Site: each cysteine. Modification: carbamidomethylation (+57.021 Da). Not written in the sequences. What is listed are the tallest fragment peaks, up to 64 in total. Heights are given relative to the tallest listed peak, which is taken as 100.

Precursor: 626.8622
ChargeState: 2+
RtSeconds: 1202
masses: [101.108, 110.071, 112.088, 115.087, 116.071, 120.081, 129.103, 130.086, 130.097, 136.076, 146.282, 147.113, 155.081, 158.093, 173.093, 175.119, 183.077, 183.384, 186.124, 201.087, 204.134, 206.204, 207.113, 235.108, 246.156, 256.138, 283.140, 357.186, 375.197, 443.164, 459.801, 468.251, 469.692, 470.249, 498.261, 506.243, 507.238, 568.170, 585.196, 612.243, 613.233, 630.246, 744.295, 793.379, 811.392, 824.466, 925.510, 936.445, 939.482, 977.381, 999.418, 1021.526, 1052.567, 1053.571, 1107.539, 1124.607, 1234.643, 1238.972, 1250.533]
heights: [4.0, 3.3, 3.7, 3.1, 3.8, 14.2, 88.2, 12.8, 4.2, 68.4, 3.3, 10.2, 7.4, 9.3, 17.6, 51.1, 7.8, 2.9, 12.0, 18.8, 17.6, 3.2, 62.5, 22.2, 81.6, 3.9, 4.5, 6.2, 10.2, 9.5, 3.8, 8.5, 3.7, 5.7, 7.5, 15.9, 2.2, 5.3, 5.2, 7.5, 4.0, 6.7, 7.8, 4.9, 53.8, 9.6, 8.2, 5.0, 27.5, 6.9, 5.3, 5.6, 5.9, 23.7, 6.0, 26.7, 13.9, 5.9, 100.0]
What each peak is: 175.119 [y1], 246.156 [y2], 824.466 [y8], 925.510 [y9], 1053.571 [y11], 1124.607 [y12], 158.093 [y1-NH3], 468.251 [b6-H2O], 101.108 [a1], 110.071 [immonium H]
Suggested sequence: KAGATGGTILHAR - 99%
Modifications: none
Molecular formula: C53H93N19O16
Error: +4.1 ppm
Share of listed intensity explained: 24%
Cleavages seen: 6 of 12
Precursor neutral mass: 1251.710 Da
Residues whose order the peaks leave open: G3-A4, G6-H11

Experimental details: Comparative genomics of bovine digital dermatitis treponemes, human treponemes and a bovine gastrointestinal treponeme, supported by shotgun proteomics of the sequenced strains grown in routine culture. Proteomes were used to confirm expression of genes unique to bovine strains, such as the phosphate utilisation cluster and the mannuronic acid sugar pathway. The sample: material: cell pellet. The digestion used trypsin. MS used: Q Exactive.